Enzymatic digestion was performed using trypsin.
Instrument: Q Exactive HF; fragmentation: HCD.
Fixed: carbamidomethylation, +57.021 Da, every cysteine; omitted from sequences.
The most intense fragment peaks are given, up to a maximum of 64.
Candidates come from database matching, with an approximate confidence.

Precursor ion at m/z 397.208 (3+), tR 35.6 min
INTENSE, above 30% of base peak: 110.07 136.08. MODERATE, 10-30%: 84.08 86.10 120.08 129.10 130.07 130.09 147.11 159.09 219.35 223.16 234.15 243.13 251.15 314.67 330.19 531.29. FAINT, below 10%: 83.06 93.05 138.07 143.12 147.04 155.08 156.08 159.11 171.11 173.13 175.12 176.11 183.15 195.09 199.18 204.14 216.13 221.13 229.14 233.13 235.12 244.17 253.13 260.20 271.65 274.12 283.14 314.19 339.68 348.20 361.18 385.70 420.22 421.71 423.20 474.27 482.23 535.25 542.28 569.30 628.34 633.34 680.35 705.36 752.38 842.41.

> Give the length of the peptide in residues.
It has 10 residues.

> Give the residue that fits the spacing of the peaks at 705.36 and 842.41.
The interval measures 137.05 and matches histidine (H), residue mass 137.06.

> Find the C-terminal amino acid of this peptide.
Lysine, symbol K.

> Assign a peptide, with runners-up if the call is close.
HPIHGIDWSK (very high, 99%)

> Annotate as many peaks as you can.
110.07 -> Imm-H; 84.08 -> Imm-K-NH3; 86.10 -> Imm-L/I; 129.10 -> y1-H2O; 251.15 -> IH internal; 159.09 -> Imm-W; 147.11 -> y1; 130.09 -> y1-NH3; 223.16 -> IH-CO internal; 330.19 -> b3-H2O; 243.13 -> b4²⁺; 234.15 -> y2; 705.36 -> y6; 421.71 -> y7²⁺; 348.20 -> b3; 235.12 -> b2; 385.70 -> b7²⁺; 143.12 -> GI-CO internal; 535.25 -> y4; 420.22 -> y3; 423.20 -> HGID internal; 633.34 -> PIHGID internal; 271.65 -> b5²⁺; 216.13 -> y2-H2O; 274.12 -> WS internal; 171.11 -> GI internal; 752.38 -> b7-H2O; 842.41 -> y7; 542.28 -> b5; 195.09 -> HG internal

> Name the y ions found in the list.
y1, y2, y3, y4, y6 and y7.

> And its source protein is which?
PH-sensitive chloride channel 1, isoform N (pHCl-1, M9PI70), residues 321 to 330.